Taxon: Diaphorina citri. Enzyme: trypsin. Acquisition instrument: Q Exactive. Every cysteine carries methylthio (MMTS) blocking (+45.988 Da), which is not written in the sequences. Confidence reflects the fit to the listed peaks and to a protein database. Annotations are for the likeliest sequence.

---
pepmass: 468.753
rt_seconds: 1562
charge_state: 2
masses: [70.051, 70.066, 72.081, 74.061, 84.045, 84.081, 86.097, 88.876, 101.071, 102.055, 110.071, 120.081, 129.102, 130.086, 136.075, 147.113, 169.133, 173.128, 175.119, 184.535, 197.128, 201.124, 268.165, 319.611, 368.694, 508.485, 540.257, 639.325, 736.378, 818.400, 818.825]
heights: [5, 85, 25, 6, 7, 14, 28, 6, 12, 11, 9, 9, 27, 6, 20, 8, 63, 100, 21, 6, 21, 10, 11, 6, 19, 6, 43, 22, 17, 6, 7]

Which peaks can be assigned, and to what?
ion	m/z
y1	175.119
y4	540.257
y5	639.325
y6	736.378
y6^2	368.694
b2	201.124
a1	74.061
a2	173.128
int(VP-CO)	169.133
int(VP)	197.128
int(PVA)	268.165
imm P	70.066
imm V	72.081
imm Y	136.075

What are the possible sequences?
{"TVPVAMYR": "confident, 99%"}

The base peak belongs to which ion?
The signal at m/z 173.128 corresponds to a2, namely the first 2 residues (TV), charge 1+, minus CO.

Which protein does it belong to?
Fatty acid synthase-like (LOC113472160, A0A3Q0JGL4), residues 672 to 679 (other genes whose proteins hold it: 1).